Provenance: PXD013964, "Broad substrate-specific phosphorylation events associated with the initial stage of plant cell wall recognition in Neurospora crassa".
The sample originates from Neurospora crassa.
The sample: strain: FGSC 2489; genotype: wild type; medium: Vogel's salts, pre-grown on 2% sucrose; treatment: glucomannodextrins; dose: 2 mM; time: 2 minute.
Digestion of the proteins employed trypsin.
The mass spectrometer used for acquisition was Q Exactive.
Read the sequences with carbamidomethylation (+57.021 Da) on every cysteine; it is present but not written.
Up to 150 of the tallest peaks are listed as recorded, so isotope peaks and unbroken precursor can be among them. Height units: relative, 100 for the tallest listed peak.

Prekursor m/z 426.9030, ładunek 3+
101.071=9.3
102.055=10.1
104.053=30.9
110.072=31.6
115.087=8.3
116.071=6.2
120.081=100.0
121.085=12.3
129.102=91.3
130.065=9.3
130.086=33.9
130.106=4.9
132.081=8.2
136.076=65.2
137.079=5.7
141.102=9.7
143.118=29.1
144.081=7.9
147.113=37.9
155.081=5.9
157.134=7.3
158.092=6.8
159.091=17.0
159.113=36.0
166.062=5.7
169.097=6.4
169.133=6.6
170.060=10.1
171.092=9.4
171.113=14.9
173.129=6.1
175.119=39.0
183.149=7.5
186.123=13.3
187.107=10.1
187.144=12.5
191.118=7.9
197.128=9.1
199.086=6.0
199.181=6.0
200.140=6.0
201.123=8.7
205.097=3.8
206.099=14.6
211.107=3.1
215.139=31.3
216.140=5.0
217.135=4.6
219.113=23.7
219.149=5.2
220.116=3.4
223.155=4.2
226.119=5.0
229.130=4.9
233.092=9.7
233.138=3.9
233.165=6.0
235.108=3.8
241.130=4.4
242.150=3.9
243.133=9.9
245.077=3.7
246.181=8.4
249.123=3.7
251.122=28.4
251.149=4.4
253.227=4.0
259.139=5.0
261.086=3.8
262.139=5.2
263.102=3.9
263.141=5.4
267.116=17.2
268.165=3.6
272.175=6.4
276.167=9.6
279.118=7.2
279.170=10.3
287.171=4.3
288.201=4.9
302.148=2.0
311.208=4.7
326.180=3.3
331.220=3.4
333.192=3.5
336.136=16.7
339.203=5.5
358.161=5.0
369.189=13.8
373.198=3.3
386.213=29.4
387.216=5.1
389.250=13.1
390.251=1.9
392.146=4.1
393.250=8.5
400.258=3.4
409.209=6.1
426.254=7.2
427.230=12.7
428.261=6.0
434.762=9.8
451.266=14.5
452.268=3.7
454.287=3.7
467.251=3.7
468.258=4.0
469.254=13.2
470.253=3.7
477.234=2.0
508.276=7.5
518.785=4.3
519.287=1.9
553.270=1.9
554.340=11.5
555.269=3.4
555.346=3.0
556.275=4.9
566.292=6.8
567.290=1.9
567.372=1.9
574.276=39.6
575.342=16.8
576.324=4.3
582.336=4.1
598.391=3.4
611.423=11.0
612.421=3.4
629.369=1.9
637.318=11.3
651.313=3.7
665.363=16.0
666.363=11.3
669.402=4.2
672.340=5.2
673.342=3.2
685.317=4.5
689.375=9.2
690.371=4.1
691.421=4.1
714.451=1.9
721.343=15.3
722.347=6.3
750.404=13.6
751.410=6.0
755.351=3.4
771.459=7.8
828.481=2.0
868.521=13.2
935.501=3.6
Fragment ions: y(1) +K 147.113, y(2) +V 246.181, y(3) +F 393.250, y(3)++ 197.128, y(4) +D 508.276, y(5) +E 637.318, y(6) +I 750.404, y(8)++ +GK 468.258, y(9)++ +T 518.785, b(2) +LE 243.133, b(7)++ 386.213, y(1)-H2O 129.102, y(1)-NH3 130.086, a(2) 215.139, int. TGK 287.171, int. IED 358.161, int. EDF 392.146, int. TGKI 400.258, Imm-E 102.055, Imm-F 120.081, Imm-F isotope 121.085, y(1)-H2O isotope 130.106, a(2) isotope 216.140, y(9)++ isotope 519.287, y(6) isotope 751.410
Best hit: LETGKIEDFVK
Match probability: 0.99
Calculated monoisotopic mass: 1277.6867 Da; Precursor mass error: +0.4 ppm; Matched intensity: 29%; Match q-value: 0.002; Taxon: Neurospora crassa; Observed mass: 1277.687 Da; Specificity: one end was not made by the enzyme; Order not fixed by the main ion series: L1-E2, G4-K5